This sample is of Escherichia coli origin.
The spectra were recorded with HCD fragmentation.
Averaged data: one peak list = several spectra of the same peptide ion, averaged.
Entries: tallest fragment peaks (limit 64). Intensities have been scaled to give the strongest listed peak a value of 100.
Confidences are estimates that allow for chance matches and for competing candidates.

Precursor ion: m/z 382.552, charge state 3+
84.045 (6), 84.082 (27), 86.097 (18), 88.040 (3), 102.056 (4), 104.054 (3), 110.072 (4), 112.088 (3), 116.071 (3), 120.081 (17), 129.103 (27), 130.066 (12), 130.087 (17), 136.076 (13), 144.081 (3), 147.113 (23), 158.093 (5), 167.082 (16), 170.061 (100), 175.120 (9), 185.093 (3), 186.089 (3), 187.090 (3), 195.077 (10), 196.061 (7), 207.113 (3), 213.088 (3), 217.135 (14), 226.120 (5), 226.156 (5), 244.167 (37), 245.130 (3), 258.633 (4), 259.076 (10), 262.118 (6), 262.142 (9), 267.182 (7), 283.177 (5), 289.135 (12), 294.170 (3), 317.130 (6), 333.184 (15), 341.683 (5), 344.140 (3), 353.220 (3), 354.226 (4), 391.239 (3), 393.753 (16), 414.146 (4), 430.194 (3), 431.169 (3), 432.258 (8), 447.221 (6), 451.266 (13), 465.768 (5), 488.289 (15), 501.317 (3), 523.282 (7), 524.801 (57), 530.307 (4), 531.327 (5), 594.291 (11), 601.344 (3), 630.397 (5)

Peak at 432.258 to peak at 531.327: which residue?
Spacing 99.069 -> valine (V), residue mass 99.068.

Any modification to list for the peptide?
No, nothing to report.

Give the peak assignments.
175.120: y1, 432.258: y4, 531.327: y5, 630.397: y6, 393.753: y7++, 451.266: y8++, 524.801: y9++, 245.130: b2, 258.633: b4++, 158.093: y1-NH3, 217.135: a2, 88.040: imm(D), 112.088: imm(R-NH3), 120.081: imm(F)

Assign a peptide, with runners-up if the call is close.
PFDRVVVTGR - confident

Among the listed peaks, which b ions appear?
b2 and b4.

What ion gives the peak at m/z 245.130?
m/z 245.130: b2, the first 2 residues (PF), charge 1+.